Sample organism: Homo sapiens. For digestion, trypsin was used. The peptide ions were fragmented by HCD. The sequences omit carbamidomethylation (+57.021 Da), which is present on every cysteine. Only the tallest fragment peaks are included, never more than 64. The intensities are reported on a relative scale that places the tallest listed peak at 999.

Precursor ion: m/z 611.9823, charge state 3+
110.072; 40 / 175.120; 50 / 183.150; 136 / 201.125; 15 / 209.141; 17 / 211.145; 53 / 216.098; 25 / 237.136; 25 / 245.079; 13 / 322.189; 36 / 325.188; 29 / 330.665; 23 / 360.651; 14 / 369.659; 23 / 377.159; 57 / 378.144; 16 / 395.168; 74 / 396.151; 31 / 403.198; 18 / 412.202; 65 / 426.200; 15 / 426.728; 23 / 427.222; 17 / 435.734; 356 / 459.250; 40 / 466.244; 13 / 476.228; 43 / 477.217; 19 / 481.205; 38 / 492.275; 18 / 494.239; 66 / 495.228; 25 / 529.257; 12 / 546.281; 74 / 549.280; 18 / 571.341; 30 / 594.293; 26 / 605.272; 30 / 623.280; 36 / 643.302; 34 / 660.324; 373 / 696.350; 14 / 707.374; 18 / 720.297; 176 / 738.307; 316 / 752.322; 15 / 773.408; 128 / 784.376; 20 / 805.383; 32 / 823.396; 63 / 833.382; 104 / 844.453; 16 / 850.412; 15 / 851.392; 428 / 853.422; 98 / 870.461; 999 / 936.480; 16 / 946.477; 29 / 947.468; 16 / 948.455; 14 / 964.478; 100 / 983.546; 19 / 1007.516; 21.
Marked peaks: 110.072 immonium H; 175.120 y1; 183.150 IP-CO internal; 209.141 HV-CO internal; 211.145 IP internal; 237.136 HV internal; 245.079 Q(deam)D internal; 322.189 y2; 325.188 PIN internal; 330.665 y5^2; 360.651 b6-H2O^2; 369.659 b6^2; 377.159 b3-H2O; 378.144 b3-NH3; 395.168 b3; 426.200 b7^2; 426.728 y7-H2O^2; 427.222 y7-NH3^2; 435.734 y7^2; 459.250 y3; 466.244 a4; 476.228 b4-H2O; 481.205 HVQ(deam)D internal; 492.275 y8^2; 494.239 b4; 529.257 y4-NH3; 546.281 y4; 549.280 PINSH internal; 605.272 b5-H2O; 623.280 b5; 643.302 y5-NH3; 660.324 y5; 696.350 PINSHF internal; 720.297 b6-H2O; 738.307 b6; 773.408 y6; 823.396 a7; 833.382 b7-H2O; 851.392 b7; 870.461 y7; 936.480 a8; 964.478 b8; 983.546 y8
Best hit: EQHVQ(deam)DIIPINSHFR
Probability: 0.99
Alternatives: -
Mods: deamidation on Q5
Theoretical neutral mass: 1832.9169 Da
Intensity explained: 88%
Backbone bonds with an ion: 12 of 14
Taxon: Homo sapiens
Order taken from the database: E1-H3